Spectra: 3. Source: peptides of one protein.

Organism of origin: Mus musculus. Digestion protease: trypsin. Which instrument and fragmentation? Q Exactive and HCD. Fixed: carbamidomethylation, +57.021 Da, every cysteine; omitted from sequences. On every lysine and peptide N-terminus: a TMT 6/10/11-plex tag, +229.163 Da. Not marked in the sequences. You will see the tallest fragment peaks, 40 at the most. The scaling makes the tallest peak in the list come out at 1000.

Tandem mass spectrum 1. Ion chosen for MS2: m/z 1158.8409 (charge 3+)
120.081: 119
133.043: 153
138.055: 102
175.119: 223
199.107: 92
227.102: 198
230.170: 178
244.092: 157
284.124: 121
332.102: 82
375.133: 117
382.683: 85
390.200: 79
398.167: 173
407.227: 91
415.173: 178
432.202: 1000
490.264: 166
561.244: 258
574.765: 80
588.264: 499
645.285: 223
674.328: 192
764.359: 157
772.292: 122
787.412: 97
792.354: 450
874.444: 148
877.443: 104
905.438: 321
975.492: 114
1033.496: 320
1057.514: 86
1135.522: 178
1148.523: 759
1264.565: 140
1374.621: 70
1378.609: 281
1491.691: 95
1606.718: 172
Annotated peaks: 175.119: y1 +R, 432.202: y3 +PC, 561.244: y4 +E, 674.328: y5 +L, 787.412: y6 +L, 874.444: y7 +S, 975.492: y8 +T, 1135.522: y9 +C, 1264.565: y10 +E, 1378.609: y11 +N, 1491.691: y12 +I, 1606.718: y13 +D, 390.200: b1 +C, 415.173: y3-NH3, 588.264: b3-CH4SO, 645.285: b4-CH4SO, 792.354: b5-CH4SO, 905.438: b6-CH4SO, 1033.496: b7-CH4SO, 1148.523: b8-CH4SO, 1374.621: b10-CH4SO, 199.107: internal PE-CO, 227.102: internal PE, 244.092: internal QD, 284.124: internal PEG, 332.102: internal GNC, 375.133: internal CVD, 398.167: internal PEGN, 120.081: imm F, 133.043: imm C(cam), 230.170: intact tag
Call: CM(ox)DGFLQDPEGNCVDINECTSLLEPCR
P(correct): 90%

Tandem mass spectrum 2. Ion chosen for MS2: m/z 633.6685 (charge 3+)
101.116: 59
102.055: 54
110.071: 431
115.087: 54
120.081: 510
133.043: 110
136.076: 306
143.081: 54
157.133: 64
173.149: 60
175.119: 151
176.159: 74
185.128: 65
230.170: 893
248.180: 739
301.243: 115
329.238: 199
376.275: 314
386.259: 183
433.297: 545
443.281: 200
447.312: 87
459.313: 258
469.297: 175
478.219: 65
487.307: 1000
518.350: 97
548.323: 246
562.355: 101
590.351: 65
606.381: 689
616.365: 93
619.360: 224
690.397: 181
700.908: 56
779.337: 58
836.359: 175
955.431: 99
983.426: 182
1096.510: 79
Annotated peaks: 376.275: y1 +K, 433.297: y2 +G, 548.323: y3 +D, 619.360: y4 +A, 690.397: y5 +A, 779.337: b5, 836.359: b6 +G, 983.426: b7 +F, 1096.510: b8 +L, 955.431: a7, 120.081: imm F, 133.043: imm C(cam), 230.170: intact tag
Call: CSCAAGFLLAADGK
P(correct): 99%

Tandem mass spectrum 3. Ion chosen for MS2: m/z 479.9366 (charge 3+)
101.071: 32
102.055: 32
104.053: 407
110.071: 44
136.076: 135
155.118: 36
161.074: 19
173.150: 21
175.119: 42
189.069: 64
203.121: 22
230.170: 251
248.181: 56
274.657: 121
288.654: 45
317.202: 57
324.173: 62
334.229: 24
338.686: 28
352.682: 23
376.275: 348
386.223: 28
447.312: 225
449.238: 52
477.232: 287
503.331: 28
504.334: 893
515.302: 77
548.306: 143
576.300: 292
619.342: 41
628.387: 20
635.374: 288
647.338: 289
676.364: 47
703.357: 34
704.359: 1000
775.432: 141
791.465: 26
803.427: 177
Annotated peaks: 376.275: y1 +K, 447.312: y2 +A, 504.334: y3 +G, 635.374: y4 +M, 791.465: y6 +GV, 317.202: b1 +S, 477.232: b2 +C, 576.300: b3 +V, 647.338: b4 +A, 704.359: b5 +G, 803.427: b6 +V, 449.238: a2, 548.306: a3, 619.342: a4, 676.364: a5, 775.432: a6, 161.074: internal MG-CO, 189.069: internal MG, 104.053: imm M, 230.170: intact tag
Call: SCVAGVMGAK
P(correct): 99%

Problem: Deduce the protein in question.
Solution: Fibulin-2 (Fbln2, P37889).

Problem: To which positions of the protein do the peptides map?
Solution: SCVAGVMGAK (478-487), CMDGFLQDPEGNCVDINECTSLLEPCR (833-859), CSCAAGFLLAADGK (963-976).

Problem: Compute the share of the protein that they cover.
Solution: They account for 51 of the protein's 1221 residues (4%).